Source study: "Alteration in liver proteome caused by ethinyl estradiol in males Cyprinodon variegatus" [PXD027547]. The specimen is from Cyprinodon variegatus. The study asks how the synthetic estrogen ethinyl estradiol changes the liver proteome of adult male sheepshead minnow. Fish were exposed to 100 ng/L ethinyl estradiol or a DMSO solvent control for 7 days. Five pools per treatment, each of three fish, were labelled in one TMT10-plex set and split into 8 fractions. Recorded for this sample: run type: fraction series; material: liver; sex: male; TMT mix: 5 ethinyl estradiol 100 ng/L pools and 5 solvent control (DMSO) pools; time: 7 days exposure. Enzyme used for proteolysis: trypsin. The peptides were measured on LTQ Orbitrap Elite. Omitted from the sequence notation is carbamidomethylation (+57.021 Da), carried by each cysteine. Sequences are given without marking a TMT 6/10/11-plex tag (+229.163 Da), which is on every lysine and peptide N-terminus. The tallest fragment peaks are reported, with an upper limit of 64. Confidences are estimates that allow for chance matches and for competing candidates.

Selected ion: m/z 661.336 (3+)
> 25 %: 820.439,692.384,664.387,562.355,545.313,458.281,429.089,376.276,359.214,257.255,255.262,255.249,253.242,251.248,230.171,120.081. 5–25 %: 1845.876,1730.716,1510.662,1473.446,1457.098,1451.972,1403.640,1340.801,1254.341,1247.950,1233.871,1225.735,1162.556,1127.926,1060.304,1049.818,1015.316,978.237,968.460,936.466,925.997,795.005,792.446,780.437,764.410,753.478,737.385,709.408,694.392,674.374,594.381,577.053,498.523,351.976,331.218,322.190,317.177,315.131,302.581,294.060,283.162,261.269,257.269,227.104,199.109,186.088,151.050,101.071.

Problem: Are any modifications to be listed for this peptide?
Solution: No modifications to list.

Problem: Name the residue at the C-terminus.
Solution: Lysine [K].

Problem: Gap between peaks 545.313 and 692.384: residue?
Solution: Subtraction gives 147.071, which matches the residue mass of phenylalanine (F) (147.068).

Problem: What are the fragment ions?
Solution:
y1	376.276
y2	562.355
y4	764.410
y6	936.466
y8	1162.556
b1	359.214
b2	458.281
b3	545.313
b4	692.384
b5	820.439
b4-H2O	674.374
a1	331.218
a4	664.387
a5	792.446
imm(Q)	101.071
imm(F)	120.081
tag ion	230.171

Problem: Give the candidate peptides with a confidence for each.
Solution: EVSFQPEGDSDWK - confident